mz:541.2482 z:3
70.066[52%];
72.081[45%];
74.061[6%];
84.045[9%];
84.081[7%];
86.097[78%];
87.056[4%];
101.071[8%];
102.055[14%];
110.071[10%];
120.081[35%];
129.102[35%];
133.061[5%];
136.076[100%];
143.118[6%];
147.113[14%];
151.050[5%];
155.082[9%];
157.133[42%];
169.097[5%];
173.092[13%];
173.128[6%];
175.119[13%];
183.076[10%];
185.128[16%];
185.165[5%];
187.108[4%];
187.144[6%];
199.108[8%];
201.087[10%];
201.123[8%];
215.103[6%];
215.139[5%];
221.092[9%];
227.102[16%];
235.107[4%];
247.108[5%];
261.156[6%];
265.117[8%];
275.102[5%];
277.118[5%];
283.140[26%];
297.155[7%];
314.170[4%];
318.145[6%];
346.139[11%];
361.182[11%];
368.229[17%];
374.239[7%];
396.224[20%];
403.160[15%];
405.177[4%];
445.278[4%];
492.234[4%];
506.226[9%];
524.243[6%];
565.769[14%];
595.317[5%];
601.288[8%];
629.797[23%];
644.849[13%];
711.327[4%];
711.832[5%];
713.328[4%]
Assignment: EAYGAFEQMEYKR
Match confidence: confident
Lower-ranked matches: none close
Modified residues: none
Matched intensity: 35%
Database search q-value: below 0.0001
Stretches of unproven order: E1-A2, E7-M9, E10-K12
Ions assigned: 136.076 = imm. Y | 120.081 = imm. F | 629.797 = y_10++ | 403.160 = b_4-H2O | 565.769 = y_8++ | 102.055 = a_1 | 173.092 = a_2 | 175.119 = y_1 | 346.139 = b_3-H2O | 183.076 = b_2-H2O | 201.087 = b_2 | 84.045 = imm. E-H2O | 601.288 = y_9++ | 101.071 = imm. Q | 84.081 = imm. K-NH3 | 711.832 = y_11++ 13C | 595.317 = y_4 | 711.327 = y_11++ | 492.234 = y_7++ | 405.177 = FEQ internal

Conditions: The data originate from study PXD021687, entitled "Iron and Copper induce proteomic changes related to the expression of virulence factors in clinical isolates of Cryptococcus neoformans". Sampled organism(s): Cryptococcus neoformans VNI. The study asks how combined iron and copper exposure changes the cytoplasmic proteome of two clinical isolates of Cryptococcus neoformans var. grubii VNI with high and low pathogenicity. Each isolate was grown in minimal medium with or without 50 µM iron plus 500 µM copper, in four biological replicates, and the conditions were compared by label-free quantitative proteomics. Recorded for this sample: strain: clinical isolate 2807 (VNI); material: cytoplasmic protein extract of yeast cells; medium: minimal medium. Protease used: trypsin. Instrument used: Q Exactive HF.